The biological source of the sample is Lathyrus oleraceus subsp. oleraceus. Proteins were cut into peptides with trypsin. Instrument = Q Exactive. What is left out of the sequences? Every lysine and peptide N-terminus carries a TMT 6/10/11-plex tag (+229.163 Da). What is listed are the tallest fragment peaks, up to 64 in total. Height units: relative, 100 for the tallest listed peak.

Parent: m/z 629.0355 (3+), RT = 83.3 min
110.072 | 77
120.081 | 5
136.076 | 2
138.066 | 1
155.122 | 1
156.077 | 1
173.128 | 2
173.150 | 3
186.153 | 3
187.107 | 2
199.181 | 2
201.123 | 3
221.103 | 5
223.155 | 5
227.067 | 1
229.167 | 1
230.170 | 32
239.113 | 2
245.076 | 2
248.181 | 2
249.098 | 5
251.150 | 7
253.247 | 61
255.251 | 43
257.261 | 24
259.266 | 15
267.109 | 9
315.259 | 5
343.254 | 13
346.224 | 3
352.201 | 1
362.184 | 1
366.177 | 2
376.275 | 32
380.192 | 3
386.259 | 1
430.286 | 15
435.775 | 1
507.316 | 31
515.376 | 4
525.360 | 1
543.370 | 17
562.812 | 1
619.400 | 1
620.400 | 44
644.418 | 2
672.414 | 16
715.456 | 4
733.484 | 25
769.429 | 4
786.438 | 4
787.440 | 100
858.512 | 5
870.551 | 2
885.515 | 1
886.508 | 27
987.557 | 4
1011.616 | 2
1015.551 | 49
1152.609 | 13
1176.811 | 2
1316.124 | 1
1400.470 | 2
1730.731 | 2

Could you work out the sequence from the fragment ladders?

Precursor m/z = 629.0355, charge = 3+, neutral mass = 1884.085 Da.

Stepping through the y ions from the C-terminus, beginning from water plus a proton (19.018):
y1 376.275: +357.257 = K(+229.16)
y2 507.316: +131.041 = M
y3 620.400: +113.084 = L/I
y4 733.484: +113.084 = L/I
y5 870.551: +137.067 = H
Intact peptide (MH+) less the final y ion: 1014.54 = an unassigned stretch

We read the b series from the N-terminus, starting from a proton (1.007):
b1 343.254: +342.247 = L/I with the terminal +229.16
b2 430.286: +87.032 = S
b3 543.370: +113.084 = L/I
b4 672.414: +129.044 = E
b5 787.440: +115.026 = D
b6 886.508: +99.068 = V
b7 1015.551: +129.043 = E
b8 1152.609: +137.058 = H

Matched to LSIEDVEHLLMK, 1884.080 Da calc. Telling L from I takes more than these masses.

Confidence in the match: 99%
Fragment ions: 376.275: y1+, 507.316: y2+, 620.400: y3+, 733.484: y4+, 870.551: y5+, 435.775: y5++, 343.254: b1+, 430.286: b2+, 543.370: b3+, 672.414: b4+, 787.440: b5+, 886.508: b6+, 1015.551: b7+, 1152.609: b8+, 525.360: b3-H2O+, 769.429: b5-H2O+, 315.259: a1+, 515.376: a3+, 644.418: a4+, 858.512: a6+, 987.557: a7+, 173.128: int. SI-CO, 201.123: int. SI, 223.155: int. HL-CO, 227.067: int. ED-H2O, 239.113: int. EH-CO, 245.076: int. ED, 249.098: int. EH-H2O, 251.150: int. HL, 267.109: int. EH, 362.184: int. EHL-H2O, 366.177: int. VEH, 380.192: int. EHL, 110.072: imm(H), 230.170: tag ion